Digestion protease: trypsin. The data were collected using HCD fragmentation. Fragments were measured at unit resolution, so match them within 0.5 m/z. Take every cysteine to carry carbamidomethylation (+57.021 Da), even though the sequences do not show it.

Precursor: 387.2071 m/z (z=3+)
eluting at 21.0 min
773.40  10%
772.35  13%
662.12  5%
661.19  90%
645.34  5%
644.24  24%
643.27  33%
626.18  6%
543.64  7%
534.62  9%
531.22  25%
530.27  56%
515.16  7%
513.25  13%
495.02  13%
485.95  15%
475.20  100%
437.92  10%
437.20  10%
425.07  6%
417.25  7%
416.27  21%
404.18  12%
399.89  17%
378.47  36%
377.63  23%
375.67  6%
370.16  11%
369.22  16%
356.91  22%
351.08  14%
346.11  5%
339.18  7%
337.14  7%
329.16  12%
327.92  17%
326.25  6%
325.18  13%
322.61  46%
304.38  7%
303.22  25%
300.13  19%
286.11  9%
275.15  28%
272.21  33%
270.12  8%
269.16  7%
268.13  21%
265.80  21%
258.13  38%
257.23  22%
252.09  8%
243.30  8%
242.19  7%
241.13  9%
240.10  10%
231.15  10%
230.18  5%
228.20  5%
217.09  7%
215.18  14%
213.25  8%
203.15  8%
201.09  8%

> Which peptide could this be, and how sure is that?
GNDTEINIKR (0.99)

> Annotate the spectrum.
y4 530.27; y5(2+) 322.61; y6(3+) 258.13; y5 643.27; y4 13C 531.22; y2 303.22; y4(2+) 265.80; y3 416.27; y8(2+) 495.02; y6 772.35; y4-NH3 513.25; y7(2+) 437.20; b3-NH3 270.12; y3 13C 417.25